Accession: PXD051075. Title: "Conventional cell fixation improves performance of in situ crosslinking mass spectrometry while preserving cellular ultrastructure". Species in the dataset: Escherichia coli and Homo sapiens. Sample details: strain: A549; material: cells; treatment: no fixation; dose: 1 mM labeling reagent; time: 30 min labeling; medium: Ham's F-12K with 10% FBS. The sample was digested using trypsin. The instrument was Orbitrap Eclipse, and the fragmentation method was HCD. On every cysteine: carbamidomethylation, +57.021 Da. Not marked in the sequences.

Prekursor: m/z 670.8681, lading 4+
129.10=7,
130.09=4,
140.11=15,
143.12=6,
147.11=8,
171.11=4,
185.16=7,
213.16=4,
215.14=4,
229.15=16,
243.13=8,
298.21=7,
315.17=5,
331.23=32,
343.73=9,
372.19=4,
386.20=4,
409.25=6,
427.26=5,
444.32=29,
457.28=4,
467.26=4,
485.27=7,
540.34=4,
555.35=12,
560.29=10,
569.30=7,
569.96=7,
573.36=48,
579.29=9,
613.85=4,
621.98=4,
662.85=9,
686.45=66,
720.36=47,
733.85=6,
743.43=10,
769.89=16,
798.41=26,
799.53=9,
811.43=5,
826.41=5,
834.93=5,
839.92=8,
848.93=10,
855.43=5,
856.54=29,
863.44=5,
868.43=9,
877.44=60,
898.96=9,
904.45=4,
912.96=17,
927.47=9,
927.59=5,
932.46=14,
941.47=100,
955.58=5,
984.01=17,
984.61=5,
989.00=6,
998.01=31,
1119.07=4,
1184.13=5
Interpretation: IVSRPEELREDDVGTGAGLLEIK[Propionyl]K
How sure: 90%
PTMs: propionylation on K23 | Formula: C116H198N32O40 | Precursor error: -0.4 ppm | Explained intensity: 79% | From protein: T-complex protein 1 subunit gamma (CCT3, P49368) | Protein's organism: Homo sapiens | Neutral mass: 2679.443 Da | Residues the ladder does not order: I1-V2, S3-E7, L8-D11
Ion assignments:
129.10=7 "y1-18",
130.09=4 "y1-17",
140.11=15 "none",
143.12=6 "internal-GL-28",
147.11=8 "y1",
171.11=4 "internal-GL",
185.16=7 "a2",
213.16=4 "b2",
215.14=4 "internal-EL-28",
229.15=16 "none",
243.13=8 "internal-EL",
298.21=7 "internal-IK[Propionyl]",
315.17=5 "internal-VGTG",
331.23=32 "y2",
343.73=9 "y5^2",
372.19=4 "none",
386.20=4 "none",
409.25=6 "internal-EIK[Propionyl]-18",
427.26=5 "internal-EIK[Propionyl]",
444.32=29 "y3",
457.28=4 "none",
467.26=4 "none",
485.27=7 "none",
540.34=4 "internal-LEIK[Propionyl]",
555.35=12 "y4-18",
560.29=10 "none",
569.30=7 "none",
569.96=7 "none",
573.36=48 "y4",
579.29=9 "none",
613.85=4 "none",
621.98=4 "none",
662.85=9 "b11^2",
686.45=66 "y5",
720.36=47 "b12^2",
733.85=6 "none",
743.43=10 "none",
769.89=16 "b13^2",
798.41=26 "b14^2",
799.53=9 "y6",
811.43=5 "b7",
826.41=5 "none",
834.93=5 "none",
839.92=8 "b15-18^2",
848.93=10 "b15^2",
855.43=5 "none",
856.54=29 "y7",
863.44=5 "none",
868.43=9 "b16-18^2",
877.44=60 "b16^2",
898.96=9 "none",
904.45=4 "none",
912.96=17 "b17^2",
927.47=9 "none",
927.59=5 "y8",
932.46=14 "b18-18^2",
941.47=100 "b18^2",
955.58=5 "none",
984.01=17 "none",
984.61=5 "y9",
989.00=6 "b19-18^2",
998.01=31 "b19^2",
1119.07=4 "b21^2",
1184.13=5 "none"